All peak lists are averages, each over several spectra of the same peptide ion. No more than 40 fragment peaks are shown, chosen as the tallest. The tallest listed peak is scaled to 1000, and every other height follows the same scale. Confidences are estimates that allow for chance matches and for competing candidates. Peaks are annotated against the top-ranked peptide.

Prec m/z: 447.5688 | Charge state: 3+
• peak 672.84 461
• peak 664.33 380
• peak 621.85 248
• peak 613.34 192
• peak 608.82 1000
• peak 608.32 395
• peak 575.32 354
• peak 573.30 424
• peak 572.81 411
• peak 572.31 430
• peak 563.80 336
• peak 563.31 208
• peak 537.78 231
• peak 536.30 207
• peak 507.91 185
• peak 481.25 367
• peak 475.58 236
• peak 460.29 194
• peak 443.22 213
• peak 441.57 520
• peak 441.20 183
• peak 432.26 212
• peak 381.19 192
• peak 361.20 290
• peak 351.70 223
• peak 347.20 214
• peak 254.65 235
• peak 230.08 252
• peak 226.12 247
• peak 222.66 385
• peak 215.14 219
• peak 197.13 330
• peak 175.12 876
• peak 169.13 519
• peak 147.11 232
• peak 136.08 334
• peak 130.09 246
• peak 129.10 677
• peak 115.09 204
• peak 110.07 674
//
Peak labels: 175.12 y1 +R | 347.20 y3 +TA | 460.29 y4 +I | 575.32 y5 +D | 536.30 b4 | 441.57 prec-18^3 | 110.07 imm(H)
Assignment: ERLHTEDITAR (0.99)
PTMs: none
Elemental formula: C55H93N19O20
Backbone bonds with an ion: 5 of 10
Protein match: DNA helicase IV (helD, P15038)
Protein's organism: Escherichia coli
Order taken from the database: E1-H4, T5-E6, T9-A10

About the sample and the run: Sample organism: Escherichia coli. The data were collected using HCD fragmentation.